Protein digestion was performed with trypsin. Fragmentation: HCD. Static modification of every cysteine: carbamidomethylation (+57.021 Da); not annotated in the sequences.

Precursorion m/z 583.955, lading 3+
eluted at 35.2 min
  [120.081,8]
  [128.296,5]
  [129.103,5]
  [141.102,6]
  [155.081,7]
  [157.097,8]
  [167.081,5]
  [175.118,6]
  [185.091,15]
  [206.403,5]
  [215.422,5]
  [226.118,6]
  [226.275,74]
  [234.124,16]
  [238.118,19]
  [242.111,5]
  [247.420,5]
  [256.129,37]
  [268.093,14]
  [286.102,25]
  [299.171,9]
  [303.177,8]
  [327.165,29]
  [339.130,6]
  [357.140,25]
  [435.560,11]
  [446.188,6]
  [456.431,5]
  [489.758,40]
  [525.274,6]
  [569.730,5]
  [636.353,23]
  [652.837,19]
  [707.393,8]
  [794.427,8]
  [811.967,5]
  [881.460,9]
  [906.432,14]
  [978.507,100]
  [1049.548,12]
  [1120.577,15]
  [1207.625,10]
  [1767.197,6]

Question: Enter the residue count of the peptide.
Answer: The peptide is 19 residues long.

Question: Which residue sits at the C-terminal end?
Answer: Arginine, i.e. R.

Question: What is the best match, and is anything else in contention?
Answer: DSTAAPSAAPSSAPHVAGR
Probability correct: 99%

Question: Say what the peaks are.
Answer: 175.12 (y1), 303.18 (y3), 636.35 (y6), 707.39 (y7), 794.43 (y8), 881.46 (y9), 978.51 (y10), 489.76 (y10++), 1049.55 (y11), 525.27 (y11++), 1120.58 (y12), 1207.63 (y13), 652.84 (y14++), 446.19 (b5), 286.10 (b3-H2O), 357.14 (b4-H2O), 157.10 (int(PS-CO)), 167.08 (int(PS-H2O)), 185.09 (int(PS)), 238.12 (int(APS-H2O)), 256.13 (int(APS)), 327.17 (int(AAPS))

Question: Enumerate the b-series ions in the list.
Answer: b5.